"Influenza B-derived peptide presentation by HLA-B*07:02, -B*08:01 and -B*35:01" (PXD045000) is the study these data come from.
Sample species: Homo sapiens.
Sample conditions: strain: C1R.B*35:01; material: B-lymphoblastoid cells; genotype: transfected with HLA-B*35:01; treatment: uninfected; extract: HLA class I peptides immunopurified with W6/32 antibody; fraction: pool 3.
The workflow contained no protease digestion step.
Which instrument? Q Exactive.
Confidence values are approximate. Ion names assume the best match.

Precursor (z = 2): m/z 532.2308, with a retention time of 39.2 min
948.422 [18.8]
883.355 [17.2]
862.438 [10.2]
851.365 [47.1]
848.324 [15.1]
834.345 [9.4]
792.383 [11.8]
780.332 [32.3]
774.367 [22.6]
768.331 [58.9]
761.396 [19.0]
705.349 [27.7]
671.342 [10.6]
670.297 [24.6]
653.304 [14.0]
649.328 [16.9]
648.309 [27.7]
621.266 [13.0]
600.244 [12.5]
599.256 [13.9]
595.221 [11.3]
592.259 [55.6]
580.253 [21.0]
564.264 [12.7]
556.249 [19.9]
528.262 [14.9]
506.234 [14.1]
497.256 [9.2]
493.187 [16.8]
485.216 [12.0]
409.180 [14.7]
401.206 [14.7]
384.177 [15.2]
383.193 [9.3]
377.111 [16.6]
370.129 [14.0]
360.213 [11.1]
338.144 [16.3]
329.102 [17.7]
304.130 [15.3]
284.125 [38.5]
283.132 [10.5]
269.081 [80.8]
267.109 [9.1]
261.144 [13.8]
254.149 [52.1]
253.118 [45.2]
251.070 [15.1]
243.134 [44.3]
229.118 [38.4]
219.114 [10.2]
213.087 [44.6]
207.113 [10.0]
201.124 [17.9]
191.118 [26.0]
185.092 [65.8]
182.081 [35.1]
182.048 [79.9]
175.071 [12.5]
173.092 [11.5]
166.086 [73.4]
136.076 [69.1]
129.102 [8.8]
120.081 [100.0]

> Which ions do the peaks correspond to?
| m/z | ion |
|---|---|
| 182.081 | y1+ +Y |
| 580.253 | y4+ +HFN |
| 780.332 | y6+ +AE |
| 851.365 | y7+ +A |
| 948.422 | y8+ +P |
| 213.087 | b2+ +DP |
| 284.125 | b3+ +A |
| 621.266 | b6+ +AEH |
| 768.331 | b7+ +F |
| 834.345 | y7-NH3+ |
| 185.092 | a2+ |
| 338.144 | internal-AEH |
| 409.180 | internal-AAEH |
| 485.216 | internal-AEHF |
| 506.234 | internal-PAAEH |
| 653.304 | internal-PAAEHF |
| 120.081 | imm. F |
| 136.076 | imm. Y |

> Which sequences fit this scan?
DPAAEHFNY
Confidence: 0.99

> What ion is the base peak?
The peak at m/z 120.081 comes from imm. F, that is, the immonium ion of phenylalanine.

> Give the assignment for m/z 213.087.
That's b2+ at m/z 213.087, in other words the first 2 residues (DP), charge 1+.

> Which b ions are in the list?
b2, b3, b6 and b7.

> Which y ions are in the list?
y1, y4, y6, y7 and y8.